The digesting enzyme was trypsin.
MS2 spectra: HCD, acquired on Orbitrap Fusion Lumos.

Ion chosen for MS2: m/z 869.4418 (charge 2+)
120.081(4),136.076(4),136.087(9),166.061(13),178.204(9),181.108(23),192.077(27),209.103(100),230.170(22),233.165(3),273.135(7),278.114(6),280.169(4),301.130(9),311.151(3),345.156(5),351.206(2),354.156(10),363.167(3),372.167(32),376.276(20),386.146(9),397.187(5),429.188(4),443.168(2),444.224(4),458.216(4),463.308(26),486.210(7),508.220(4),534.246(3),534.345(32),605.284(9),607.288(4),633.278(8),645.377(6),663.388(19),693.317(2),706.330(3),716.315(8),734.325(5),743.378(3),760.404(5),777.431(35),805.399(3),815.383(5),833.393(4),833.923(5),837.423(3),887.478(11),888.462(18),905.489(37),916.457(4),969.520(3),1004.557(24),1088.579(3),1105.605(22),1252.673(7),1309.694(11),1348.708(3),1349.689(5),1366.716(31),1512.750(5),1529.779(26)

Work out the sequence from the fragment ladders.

The precursor ion at m/z 869.4418 carries charge 2+, so its neutral mass is 1736.869 Da.

The y-ion series, read from the C-terminus, with a start of 19.018 (water plus a proton):
y1 376.276: +357.258 = K(+229.16)
y2 463.308: +87.032 = S
y3 534.345: +71.037 = A
y4 663.388: +129.043 = E
y5 777.431: +114.043 = N
y6 905.489: +128.058 = Q
y7 1004.557: +99.068 = V
y8 1105.605: +101.048 = T
y9 1252.673: +147.068 = F
y10 1309.694: +57.021 = G
y11 1366.716: +57.022 = G
y12 1529.779: +163.063 = Y
From: last y ion; to: whole peptide (MH+); difference: 208.10 = a gap (could be A + H, in either order)

The b ions, taken from the N-terminus, build up from a proton (1.007):
b2 209.103: +208.096 = a gap (could be A + H, in either order)
b3 372.167: +163.064 = Y
b4 429.188: +57.021 = G
b5 486.210: +57.022 = G
b6 633.278: +147.068 = F
b7 734.325: +101.047 = T
b8 833.393: +99.068 = V

Sequence with mass gaps: {208.096}YGGFTVQNEASK[TMT6plex].

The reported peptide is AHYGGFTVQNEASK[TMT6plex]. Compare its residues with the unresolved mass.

Gap 208.096 -> AH (208.096)
The whole peptide comes to 1736.868 Da, against 1736.869 measured.

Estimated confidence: 0.99
Fragment annotation: 120.081 is Imm-F | 136.076 is Imm-Y | 181.108 is a2 | 209.103 is b2 | 230.170 is tag ion | 273.135 is internal HY-CO | 278.114 is internal YGG | 301.130 is internal HY | 354.156 is b3-H2O | 363.167 is internal GGFT | 372.167 is b3 | 376.276 is y1 | 429.188 is b4 | 458.216 is a5 | 463.308 is y2 | 486.210 is b5 | 534.345 is y3 | 605.284 is a6 | 633.278 is b6 | 645.377 is y4-H2O | 663.388 is y4 | 706.330 is a7 | 716.315 is b7-H2O | 734.325 is b7 | 760.404 is y5-NH3 | 777.431 is y5 | 805.399 is a8 | 815.383 is b8-H2O | 833.393 is b8 | 833.923 is y13^2 | 887.478 is y6-H2O | 888.462 is y6-NH3 | 905.489 is y6 | 1004.557 is y7 | 1088.579 is y8-NH3 | 1105.605 is y8 | 1252.673 is y9 | 1309.694 is y10 | 1348.708 is y11-H2O | 1349.689 is y11-NH3 | 1366.716 is y11 | 1512.750 is y12-NH3 | 1529.779 is y12